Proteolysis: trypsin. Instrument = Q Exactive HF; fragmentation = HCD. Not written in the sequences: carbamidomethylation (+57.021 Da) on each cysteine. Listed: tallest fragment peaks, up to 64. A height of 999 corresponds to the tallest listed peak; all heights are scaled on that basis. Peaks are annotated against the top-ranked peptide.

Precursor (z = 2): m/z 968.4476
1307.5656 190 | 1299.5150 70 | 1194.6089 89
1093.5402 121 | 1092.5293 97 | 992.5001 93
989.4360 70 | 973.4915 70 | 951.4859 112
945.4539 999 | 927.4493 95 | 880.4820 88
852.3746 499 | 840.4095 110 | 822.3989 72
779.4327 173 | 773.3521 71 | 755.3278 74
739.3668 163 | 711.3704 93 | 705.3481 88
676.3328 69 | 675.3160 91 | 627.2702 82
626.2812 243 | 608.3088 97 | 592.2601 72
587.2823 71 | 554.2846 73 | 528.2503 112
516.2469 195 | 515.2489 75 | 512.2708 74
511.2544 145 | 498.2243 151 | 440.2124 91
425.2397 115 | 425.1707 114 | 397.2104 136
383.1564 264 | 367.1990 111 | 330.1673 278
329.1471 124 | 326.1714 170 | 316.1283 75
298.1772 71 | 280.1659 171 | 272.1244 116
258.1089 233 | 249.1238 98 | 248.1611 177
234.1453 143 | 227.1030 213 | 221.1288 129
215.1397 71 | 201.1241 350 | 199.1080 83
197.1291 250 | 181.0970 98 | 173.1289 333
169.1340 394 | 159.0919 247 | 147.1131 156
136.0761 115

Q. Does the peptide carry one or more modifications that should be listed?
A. No, none.

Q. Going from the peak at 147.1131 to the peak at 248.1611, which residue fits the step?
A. The spacing comes out at 101.0480. That corresponds to threonine (T), residue mass 101.0477.

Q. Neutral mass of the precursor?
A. Neutral mass: 1934.881 Da; formula: (m/z − 1.00728) × 2.

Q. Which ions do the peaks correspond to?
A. 147.1131 is y1, 248.1611 is y2, 592.2601 is y5, 755.3278 is y6, 852.3746 is y7, 989.4360 is y8, 1307.5656 is y11, 201.1241 is b2, 330.1673 is b3, 516.2469 is b4, 173.1289 is a2, 136.0761 is imm. Y, 159.0919 is imm. W

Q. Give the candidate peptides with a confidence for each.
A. SLEWIGNFHPYNDDTK, probability 99%